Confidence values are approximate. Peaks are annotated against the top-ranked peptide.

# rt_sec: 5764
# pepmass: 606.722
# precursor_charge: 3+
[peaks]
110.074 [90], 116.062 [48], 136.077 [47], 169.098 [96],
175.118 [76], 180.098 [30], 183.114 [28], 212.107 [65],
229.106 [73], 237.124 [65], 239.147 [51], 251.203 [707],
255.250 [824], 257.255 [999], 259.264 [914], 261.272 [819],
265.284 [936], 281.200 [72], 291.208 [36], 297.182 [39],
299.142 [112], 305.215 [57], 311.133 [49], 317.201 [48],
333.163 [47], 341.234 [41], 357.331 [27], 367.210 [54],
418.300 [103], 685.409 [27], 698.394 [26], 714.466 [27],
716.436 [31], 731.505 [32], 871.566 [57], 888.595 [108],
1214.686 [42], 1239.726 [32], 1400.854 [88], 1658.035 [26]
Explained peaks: 175.118 [y1 +R], 888.595 [y5], 1400.854 [y10], 418.300 [b1 +(+304.21)-I], 716.436 [b4 +PNS], 871.566 [y5-NH3], 305.215 [tag ion]
Putative peptide: (+304.21)-IPNSTIPALK(+304.21)R
Confidence: 0.90
Calculated mass: 1817.1384 Da
Intensity explained: 7%
Backbone bonds with an ion: 4 of 10
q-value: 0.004
Measured neutral mass: 1817.144 Da
Order not fixed by the main ion series: P2-S4, T5-I6, P7-K10

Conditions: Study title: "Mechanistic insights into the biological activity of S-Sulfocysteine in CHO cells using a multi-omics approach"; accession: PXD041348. The analysed material came from Cricetulus griseus. Sample details: run type: fraction series; strain: CHO-K1 GS; material: cells; extract: tryptic peptides, high pH reversed-phase fraction; fraction: fraction 4. Digestion enzyme: trypsin. Note that the instrument was timsTOF Pro.